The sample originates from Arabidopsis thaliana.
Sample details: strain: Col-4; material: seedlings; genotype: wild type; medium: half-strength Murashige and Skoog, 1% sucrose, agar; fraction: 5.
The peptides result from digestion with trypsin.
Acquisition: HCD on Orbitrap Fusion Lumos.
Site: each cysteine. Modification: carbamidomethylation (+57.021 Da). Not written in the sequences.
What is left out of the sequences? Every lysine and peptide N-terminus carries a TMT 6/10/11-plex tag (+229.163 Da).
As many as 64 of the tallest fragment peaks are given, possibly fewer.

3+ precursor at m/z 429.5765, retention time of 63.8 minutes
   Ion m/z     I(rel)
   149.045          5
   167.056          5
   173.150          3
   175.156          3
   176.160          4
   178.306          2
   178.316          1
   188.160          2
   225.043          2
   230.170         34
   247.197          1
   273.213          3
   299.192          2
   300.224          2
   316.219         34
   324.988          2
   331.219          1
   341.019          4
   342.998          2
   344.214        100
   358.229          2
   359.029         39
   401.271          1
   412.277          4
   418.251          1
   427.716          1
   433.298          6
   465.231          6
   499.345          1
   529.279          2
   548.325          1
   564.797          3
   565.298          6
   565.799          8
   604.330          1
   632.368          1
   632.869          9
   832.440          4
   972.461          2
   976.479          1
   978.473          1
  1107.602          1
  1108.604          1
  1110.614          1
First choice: TSWLDGK plus a sodium ion in place of a proton (+21.982 Da), site not determined
Reliability: 30%
Measured neutral mass: 1285.708 Da
Peak assignments: 230.170: tag ion; 433.298: y2; 604.330: b3; 331.219: b1; 418.251: b2